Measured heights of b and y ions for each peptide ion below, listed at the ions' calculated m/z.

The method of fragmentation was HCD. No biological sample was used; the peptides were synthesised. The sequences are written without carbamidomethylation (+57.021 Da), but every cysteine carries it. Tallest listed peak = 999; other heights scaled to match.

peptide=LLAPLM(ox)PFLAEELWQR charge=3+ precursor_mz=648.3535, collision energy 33
175.119	999	y1
227.175	633	b2
245.132	274	y3++
303.178	245	y2
489.257	313	y3
508.349	274	b5
731.383	249	y5
860.426	351	y6
931.463	500	y7
1044.547	614	y8
1288.668	388	y10

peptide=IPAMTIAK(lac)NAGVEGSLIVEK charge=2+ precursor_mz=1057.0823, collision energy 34
147.113	439	y1
211.144	476	b2
276.155	468	y2
282.181	739	b3
375.224	892	y3
413.222	241	b4
488.308	450	y4
514.269	928	b5
542.297	212	b10++
570.808	263	b11++
601.392	244	y5
620.342	100	b12++
627.353	291	b6
688.424	258	y6
698.391	278	b7
745.445	779	y7
874.488	537	y8
898.507	227	b8
1012.550	308	b9
1030.578	888	y10
1083.587	300	b10
1101.615	653	y11
1140.608	298	b11
1215.658	999	y12
1239.677	136	b12
1415.774	697	y13
1486.811	966	y14
1599.895	315	y15
1700.943	273	y16

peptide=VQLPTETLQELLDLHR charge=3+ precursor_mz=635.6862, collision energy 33
175.119	166	y1
228.134	999	b2
312.178	110	y2
327.190	9	y5++
341.218	115	b3
383.732	7	y6++
425.262	286	y3
448.253	6	y7++
512.283	10	y8++
540.289	279	y4
568.825	9	y9++
619.349	14	y10++
653.373	263	y5
668.361	14	b6
683.870	31	y11++
734.394	55	y12++
766.457	256	y6
769.409	31	b7
782.920	350	y13++
839.462	118	y14++
895.500	346	y7
1023.558	382	y8
1136.642	203	y9
1139.594	6	b10
1237.690	229	y10
1366.733	108	y11
1467.780	97	y12
1564.833	22	y13